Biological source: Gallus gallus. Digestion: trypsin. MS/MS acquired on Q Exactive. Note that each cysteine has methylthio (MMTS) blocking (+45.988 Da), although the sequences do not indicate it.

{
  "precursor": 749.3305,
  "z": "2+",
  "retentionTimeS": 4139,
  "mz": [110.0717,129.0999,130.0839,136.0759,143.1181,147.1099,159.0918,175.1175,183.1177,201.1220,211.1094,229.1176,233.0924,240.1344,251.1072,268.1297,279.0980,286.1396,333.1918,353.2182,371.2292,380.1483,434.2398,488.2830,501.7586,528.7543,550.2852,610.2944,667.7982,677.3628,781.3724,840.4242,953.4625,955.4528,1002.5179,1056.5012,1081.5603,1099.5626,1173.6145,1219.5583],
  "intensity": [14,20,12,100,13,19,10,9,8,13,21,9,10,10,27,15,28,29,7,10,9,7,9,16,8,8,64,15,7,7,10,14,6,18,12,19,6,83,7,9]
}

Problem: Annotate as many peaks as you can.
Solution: 333.1918 -> y2, 434.2398 -> y3, 677.3628 -> y5, 840.4242 -> y6, 955.4528 -> y7, 1056.5012 -> y8, 528.7543 -> y8^2, 1219.5583 -> y9, 667.7982 -> y10^2, 279.0980 -> b2, 130.0839 -> y1-NH3, 380.1483 -> int(DYT), 136.0759 -> immonium Y, 159.0918 -> immonium W

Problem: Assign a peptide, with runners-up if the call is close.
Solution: YDYTDYKDTWK 99%

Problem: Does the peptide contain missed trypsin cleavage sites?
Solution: 1, on the C-terminal side of K7.

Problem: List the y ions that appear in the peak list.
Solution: y2, y3, y5, y6, y7, y8, y9 and y10.